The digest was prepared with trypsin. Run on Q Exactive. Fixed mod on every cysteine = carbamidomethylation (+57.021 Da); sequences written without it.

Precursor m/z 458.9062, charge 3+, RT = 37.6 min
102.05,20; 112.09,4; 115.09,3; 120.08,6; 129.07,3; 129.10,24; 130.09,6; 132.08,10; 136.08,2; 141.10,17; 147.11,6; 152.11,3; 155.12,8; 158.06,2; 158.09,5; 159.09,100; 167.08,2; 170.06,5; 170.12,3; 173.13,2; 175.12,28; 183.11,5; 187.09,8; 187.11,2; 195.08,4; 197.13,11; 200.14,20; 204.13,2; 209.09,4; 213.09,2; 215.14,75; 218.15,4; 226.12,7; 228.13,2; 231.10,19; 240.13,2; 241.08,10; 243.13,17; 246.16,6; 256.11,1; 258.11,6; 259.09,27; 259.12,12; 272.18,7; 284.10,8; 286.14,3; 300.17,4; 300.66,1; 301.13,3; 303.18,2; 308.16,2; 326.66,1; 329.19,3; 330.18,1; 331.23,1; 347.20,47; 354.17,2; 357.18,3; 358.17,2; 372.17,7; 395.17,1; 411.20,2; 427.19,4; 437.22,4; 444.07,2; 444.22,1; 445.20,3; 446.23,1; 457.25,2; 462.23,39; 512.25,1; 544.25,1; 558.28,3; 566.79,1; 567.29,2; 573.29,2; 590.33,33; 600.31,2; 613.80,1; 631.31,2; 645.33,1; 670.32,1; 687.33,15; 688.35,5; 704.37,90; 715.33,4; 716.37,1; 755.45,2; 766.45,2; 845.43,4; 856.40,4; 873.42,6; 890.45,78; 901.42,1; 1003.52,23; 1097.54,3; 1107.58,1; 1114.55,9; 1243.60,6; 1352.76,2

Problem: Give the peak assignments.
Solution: y_1+ (175.12), y_2+ (246.16), y_3+ (347.20), y_4+ (462.23), y_5+ (590.33), y_6+ (704.37), y_7+ (890.45), y_8+ (1003.52), y_9++ (566.79), y_10++ (631.31), b_2+ (243.13), b_3+ (372.17), y_1-NH3+ (158.09), y_3-NH3+ (330.18), y_4-H2O+ (444.22), y_4-NH3+ (445.20), y_5-NH3+ (573.29), y_7-NH3+ (873.42), y_7-NH3++ (437.22), y_9-H2O+ (1114.55), y_9-NH3++ (558.28), y_10-H2O+ (1243.60), b_3-H2O+ (354.17), a_2+ (215.14), internal EE-CO (231.10), internal EE-H2O (241.08), internal EE (259.09), internal LW-CO (272.18), internal LW (300.17), internal WN (301.13), internal NKD (358.17), internal WNKD (544.25), immonium R-NH3 (112.09), immonium W (159.09)

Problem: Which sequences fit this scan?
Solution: LEELWNKDTAR [0.99]